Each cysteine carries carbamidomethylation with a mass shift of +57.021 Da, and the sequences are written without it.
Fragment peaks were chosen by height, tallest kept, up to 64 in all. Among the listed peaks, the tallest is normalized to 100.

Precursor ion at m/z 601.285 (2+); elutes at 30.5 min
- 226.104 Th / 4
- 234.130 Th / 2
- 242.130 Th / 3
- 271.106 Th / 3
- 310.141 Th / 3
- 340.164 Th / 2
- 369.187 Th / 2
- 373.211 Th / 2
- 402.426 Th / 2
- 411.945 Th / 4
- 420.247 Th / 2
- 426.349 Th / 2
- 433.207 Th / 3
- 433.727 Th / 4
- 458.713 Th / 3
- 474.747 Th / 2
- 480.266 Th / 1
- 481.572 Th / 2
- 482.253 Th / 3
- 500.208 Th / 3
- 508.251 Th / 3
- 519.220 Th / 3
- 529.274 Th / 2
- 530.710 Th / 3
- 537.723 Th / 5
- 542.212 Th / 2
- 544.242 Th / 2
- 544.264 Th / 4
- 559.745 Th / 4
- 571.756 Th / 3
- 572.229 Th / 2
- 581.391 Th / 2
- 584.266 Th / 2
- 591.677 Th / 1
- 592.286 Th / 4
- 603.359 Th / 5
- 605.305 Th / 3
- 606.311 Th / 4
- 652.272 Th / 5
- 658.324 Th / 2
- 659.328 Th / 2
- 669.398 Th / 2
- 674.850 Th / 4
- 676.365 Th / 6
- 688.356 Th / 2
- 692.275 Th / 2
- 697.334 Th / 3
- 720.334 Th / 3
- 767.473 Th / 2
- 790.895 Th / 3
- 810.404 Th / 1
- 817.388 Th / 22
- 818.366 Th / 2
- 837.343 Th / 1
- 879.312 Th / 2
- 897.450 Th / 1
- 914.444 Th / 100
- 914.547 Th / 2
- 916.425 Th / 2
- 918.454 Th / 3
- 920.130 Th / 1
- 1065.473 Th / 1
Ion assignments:
310.141  int PPD
508.251  y9^2
592.286  prec-H2O^2
605.305  y5
720.334  y6
817.388  y7
914.444  y8
Sequences that fit:
- WTPPDEMVAR [firm, 98%]
Mods: none | Calculated monoisotopic mass: 1200.5597 Da | Share of listed intensity explained: 48% | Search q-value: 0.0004 | Source protein: L,D-TPase catalytic domain-containing protein (BruAb1_0586, Q57EH0) | Location: 148-157 | Precursor neutral mass: 1200.555 Da | Residues the ladder does not order: E6-R10

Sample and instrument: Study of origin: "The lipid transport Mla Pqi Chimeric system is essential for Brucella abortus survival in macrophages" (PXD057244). The sample was obtained from Brucella abortus. Sample details: material: cell lysate; extract: Strep-tag affinity pull-down of MpcA (MagStrep XT beads). Enzymatic digestion was performed using trypsin. Acquisition was done on timsTOF Pro.